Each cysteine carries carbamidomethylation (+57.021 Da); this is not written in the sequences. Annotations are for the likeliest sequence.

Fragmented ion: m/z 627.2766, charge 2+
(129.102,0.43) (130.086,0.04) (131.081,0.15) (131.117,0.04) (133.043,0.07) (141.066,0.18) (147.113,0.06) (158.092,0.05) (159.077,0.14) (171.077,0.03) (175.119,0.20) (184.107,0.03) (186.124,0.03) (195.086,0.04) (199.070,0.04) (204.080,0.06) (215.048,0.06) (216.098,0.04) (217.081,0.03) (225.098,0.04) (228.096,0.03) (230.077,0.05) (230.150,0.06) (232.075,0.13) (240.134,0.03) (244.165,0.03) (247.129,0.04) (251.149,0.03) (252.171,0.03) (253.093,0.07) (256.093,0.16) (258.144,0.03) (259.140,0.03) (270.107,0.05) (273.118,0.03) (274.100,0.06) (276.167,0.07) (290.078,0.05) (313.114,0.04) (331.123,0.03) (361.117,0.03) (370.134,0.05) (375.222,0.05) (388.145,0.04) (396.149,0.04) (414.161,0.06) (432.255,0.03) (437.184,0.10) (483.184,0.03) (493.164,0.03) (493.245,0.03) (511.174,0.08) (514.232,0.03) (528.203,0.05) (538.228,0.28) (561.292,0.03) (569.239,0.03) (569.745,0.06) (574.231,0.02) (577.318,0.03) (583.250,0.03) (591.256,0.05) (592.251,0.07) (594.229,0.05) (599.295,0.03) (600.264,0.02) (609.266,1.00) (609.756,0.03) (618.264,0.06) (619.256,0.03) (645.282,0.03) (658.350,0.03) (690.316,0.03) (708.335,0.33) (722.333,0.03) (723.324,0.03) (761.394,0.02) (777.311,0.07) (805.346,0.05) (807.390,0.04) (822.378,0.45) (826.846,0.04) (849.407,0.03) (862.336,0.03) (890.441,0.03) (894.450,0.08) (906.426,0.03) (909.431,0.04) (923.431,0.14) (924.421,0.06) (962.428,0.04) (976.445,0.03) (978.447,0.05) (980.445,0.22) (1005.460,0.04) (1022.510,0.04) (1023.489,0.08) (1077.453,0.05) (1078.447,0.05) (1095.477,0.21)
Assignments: nothing assigned
Candidate peptides: none found
Neutral mass: 1252.539 Da

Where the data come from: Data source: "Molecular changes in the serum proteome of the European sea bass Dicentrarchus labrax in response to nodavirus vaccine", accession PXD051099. The analysed material came from Dicentrarchus labrax. The peptides result from digestion with trypsin. The instrument used was Orbitrap Exploris 480.